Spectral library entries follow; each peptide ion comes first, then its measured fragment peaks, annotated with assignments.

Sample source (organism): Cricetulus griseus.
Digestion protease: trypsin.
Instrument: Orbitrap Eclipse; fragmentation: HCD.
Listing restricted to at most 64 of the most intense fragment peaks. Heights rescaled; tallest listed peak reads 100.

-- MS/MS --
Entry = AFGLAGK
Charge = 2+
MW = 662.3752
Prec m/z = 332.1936
m=70.06;h=24 m=72.08;h=26 m=74.06;h=9 m=84.04;h=11 m=84.08;h=24[Imm-K-17] m=86.10;h=100[Imm-L/I] m=87.05;h=4 m=98.98;h=100 m=102.05;h=5 m=104.05;h=5
m=110.07;h=13 m=117.07;h=4 m=120.08;h=100[Imm-F] m=129.10;h=25[y1-18] m=130.09;h=12[y1-17] m=132.08;h=5 m=143.12;h=4 m=145.06;h=4 m=147.11;h=22[y1] m=157.13;h=6
m=159.09;h=7 m=170.06;h=15 m=173.13;h=16 m=174.99;h=8 m=175.12;h=49 m=176.99;h=24 m=177.10;h=4 m=180.61;h=8 m=183.11;h=43 m=187.14;h=14
m=191.12;h=24[a2] m=197.13;h=4 m=199.18;h=9 m=200.14;h=6 m=201.12;h=22 m=204.13;h=7[y2] m=218.14;h=14 m=219.11;h=4[b2] m=233.16;h=8 m=234.14;h=4
m=251.15;h=5 m=275.17;h=7[y3] m=280.65;h=5 m=288.20;h=29 m=305.18;h=7 m=309.66;h=4 m=315.65;h=13 m=318.67;h=4 m=322.19;h=13 m=323.17;h=7
m=370.20;h=6 m=400.25;h=4 m=418.26;h=5 m=435.27;h=44 m=436.28;h=7 m=437.21;h=7 m=445.28;h=19[y5] m=464.25;h=6 m=476.27;h=5 m=478.28;h=5
m=519.31;h=6 m=558.33;h=4 m=576.33;h=5 m=592.34;h=4[y6]
Conf.: high, 98%

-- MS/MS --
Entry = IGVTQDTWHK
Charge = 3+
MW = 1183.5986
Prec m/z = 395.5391
m=129.10;h=51[y1-18] m=130.09;h=9[y1-17] m=143.12;h=8[a2] m=147.11;h=24[y1] m=157.10;h=10 m=169.10;h=17 m=171.11;h=5[b2] m=171.15;h=9 m=173.13;h=27 m=175.12;h=5
m=187.11;h=29 m=197.13;h=7 m=199.18;h=9 m=201.12;h=14 m=215.10;h=35 m=217.08;h=9 m=234.14;h=5 m=246.18;h=25 m=284.17;h=8[y2] m=316.15;h=8
m=346.70;h=6 m=386.71;h=10 m=399.18;h=6[y6-17^2+] m=405.88;h=5 m=427.17;h=5 m=431.70;h=6 m=445.19;h=7 m=458.22;h=19[y7^2+] m=462.25;h=33 m=470.26;h=5[y3]
m=472.28;h=7 m=518.75;h=6 m=527.26;h=7[y9-18^2+] m=536.26;h=10[y9^2+] m=547.31;h=6 m=563.29;h=20 m=571.30;h=6[y4] m=575.34;h=68 m=588.34;h=6 m=589.33;h=18
m=591.29;h=10 m=672.35;h=7 m=686.32;h=20[y5] m=690.37;h=100 m=692.38;h=6 m=797.35;h=7[y6-17] m=814.39;h=12[y6] m=915.42;h=23[y7] m=1206.23;h=6
Conf.: high, 99%

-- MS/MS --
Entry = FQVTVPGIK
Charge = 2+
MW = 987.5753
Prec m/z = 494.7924
m=110.07;h=3 m=120.07;h=3 m=120.07;h=1 m=120.08;h=100[Imm-F] m=120.09;h=3 m=129.10;h=7[y1-18] m=130.09;h=2[y1-17] m=136.08;h=4 m=147.11;h=7[y1] m=155.08;h=2[PG internal]
m=165.10;h=39 m=167.08;h=5 m=173.13;h=3[VT-28 internal] m=175.12;h=8 m=183.11;h=2[VT-18 internal] m=185.09;h=5 m=186.09;h=3 m=199.11;h=2 m=201.12;h=5[VT internal] m=228.13;h=2[QV internal]
m=229.12;h=5 m=231.11;h=3 m=233.10;h=6 m=242.08;h=5 m=243.08;h=2 m=243.13;h=2 m=248.14;h=3[a2] m=259.11;h=12[b2-17] m=260.20;h=2[y2] m=268.16;h=5[PGI internal]
m=276.13;h=41[b2] m=276.17;h=3 m=278.94;h=2 m=282.18;h=3 m=317.22;h=3[y3] m=342.15;h=2 m=368.23;h=2 m=375.21;h=3[b3] m=379.21;h=2 m=385.25;h=9
m=412.25;h=13[y8-18^2+] m=414.21;h=1 m=414.27;h=71[y4] m=458.24;h=2[b4-18] m=486.27;h=2 m=498.34;h=8 m=513.34;h=5[y5] m=609.38;h=2 m=614.39;h=23[y6] m=627.38;h=7
m=628.38;h=12 m=667.39;h=2 m=695.44;h=2[y7-18] m=713.45;h=53[y7] m=713.60;h=3 m=726.45;h=5 m=727.45;h=11 m=793.43;h=3 m=824.48;h=12 m=825.49;h=4
m=841.51;h=5[y8]
Conf.: high, 99%

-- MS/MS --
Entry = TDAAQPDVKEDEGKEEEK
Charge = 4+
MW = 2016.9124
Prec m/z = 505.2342
m=159.08;h=11[DA-28 internal] m=167.06;h=5 m=171.08;h=25 m=173.13;h=6 m=183.08;h=6 m=187.07;h=13[DA internal] m=189.09;h=22[a2] m=199.07;h=4[b2-18] m=200.10;h=14[AQ internal] m=213.09;h=12[PD internal]
m=217.08;h=34[b2] m=258.11;h=9[DAA internal] m=258.14;h=6[y2-18] m=271.14;h=5[AAQ internal] m=276.16;h=8[y2] m=281.05;h=3 m=283.05;h=7 m=288.12;h=8[b3] m=299.06;h=11 m=301.06;h=14
m=312.16;h=5[PDV internal] m=313.15;h=3 m=360.18;h=6[y6^2+] m=361.03;h=3 m=400.99;h=6 m=405.20;h=3[y3] m=415.70;h=5[y7-18^2+] m=417.03;h=12 m=419.00;h=9 m=424.71;h=4[y7^2+]
m=440.55;h=7[y11^3+] m=496.74;h=5 m=511.24;h=11[y13^3+] m=511.58;h=12[y13^3+ 13C] m=534.24;h=5[y4] m=542.25;h=3 m=547.92;h=15 m=548.25;h=29 m=565.93;h=5 m=601.62;h=4
m=610.79;h=7[y10^2+] m=656.82;h=4 m=660.32;h=19[y11^2+] m=684.32;h=7[PDVKED internal] m=693.31;h=4 m=717.84;h=5[y12^2+] m=718.33;h=6 m=719.35;h=5[y6] m=734.34;h=5[b14-17^2+] m=748.34;h=3
m=757.35;h=9[y13-18^2+] m=766.36;h=100[y13^2+] m=813.37;h=4 m=821.39;h=7[y14-18^2+] m=821.87;h=19[y14-17^2+] m=830.38;h=3[y14^2+] m=848.40;h=6[y7] m=865.91;h=5[y15^2+] m=881.40;h=7 m=913.47;h=3
m=963.42;h=5[y8] m=1074.46;h=3[y9-18] m=1092.47;h=10[y9] m=1220.56;h=4[y10]
Conf.: high, 99%